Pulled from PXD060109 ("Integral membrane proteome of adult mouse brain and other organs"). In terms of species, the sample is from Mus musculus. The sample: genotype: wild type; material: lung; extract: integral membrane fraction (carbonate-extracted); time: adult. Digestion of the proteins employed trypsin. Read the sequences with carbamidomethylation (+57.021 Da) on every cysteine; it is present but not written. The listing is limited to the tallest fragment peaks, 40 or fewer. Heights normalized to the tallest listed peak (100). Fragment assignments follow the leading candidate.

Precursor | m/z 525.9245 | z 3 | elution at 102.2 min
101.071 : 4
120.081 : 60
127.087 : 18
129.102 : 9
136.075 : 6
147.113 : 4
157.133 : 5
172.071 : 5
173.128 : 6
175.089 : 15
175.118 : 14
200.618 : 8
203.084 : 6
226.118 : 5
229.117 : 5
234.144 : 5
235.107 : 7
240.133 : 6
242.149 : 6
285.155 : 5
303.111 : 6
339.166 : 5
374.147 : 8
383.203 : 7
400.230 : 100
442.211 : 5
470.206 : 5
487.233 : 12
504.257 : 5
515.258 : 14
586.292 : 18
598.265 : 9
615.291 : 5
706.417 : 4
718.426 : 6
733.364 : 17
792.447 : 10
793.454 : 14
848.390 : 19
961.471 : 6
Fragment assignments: 400.230 y3, 120.081 immonium F, 848.390 y7, 586.292 y5, 733.364 y6, 175.089 a2, 175.118 y1, 515.258 y4, 487.233 b5, 598.265 b6-17, 374.147 b4, 200.618 y3^2+, 383.203 y3-17, 203.084 b2, 242.149 int LQ, 961.471 y8, 303.111 int MGN, 615.291 b6, 229.117 int ID, 470.206 b5-17, 172.071 int GN, 285.155 int GNL, 226.118 int PQ, 101.071 immonium Q
Peptide candidates:
* AMGNLQIDFADPQR (prob. 0.99)
Mods: none | Calculated mass: 1574.7511 Da | Mass error: +0.3 ppm | Matched intensity: 76% | Bonds covered: 10 of 13 | Protein match: Guanine nucleotide-binding protein G(i) subunit alpha-2 (Gnai2, P08752) | Organism: Mus musculus | Neutral mass: 1574.752 Da